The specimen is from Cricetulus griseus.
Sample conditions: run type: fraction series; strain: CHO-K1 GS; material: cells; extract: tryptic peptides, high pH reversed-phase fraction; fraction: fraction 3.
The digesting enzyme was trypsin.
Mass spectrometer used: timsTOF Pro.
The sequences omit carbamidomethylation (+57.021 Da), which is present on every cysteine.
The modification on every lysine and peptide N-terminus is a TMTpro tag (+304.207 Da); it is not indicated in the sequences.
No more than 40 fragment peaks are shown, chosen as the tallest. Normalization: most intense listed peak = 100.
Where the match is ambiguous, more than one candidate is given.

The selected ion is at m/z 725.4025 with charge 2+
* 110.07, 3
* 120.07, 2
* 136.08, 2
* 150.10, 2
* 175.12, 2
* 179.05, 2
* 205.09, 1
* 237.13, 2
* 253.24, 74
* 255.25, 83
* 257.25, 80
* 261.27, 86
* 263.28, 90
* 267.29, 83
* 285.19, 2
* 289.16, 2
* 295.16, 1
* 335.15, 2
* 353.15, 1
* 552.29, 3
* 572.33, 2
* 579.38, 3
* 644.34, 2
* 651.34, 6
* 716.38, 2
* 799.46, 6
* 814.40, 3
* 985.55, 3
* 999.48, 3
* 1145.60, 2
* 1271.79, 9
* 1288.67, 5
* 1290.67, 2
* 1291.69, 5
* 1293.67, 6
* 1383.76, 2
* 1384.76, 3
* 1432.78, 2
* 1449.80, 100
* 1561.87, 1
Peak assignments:
m/z 579.38: y2
m/z 799.46: y4
m/z 985.55: y6
m/z 651.34: b3
m/z 814.40: b4
m/z 999.48: b6
m/z 1449.80: precursor
m/z 136.08: imm Y
Possible peptides: {"CSVYGQK": 0.65, "CVSSNFK": 0.05}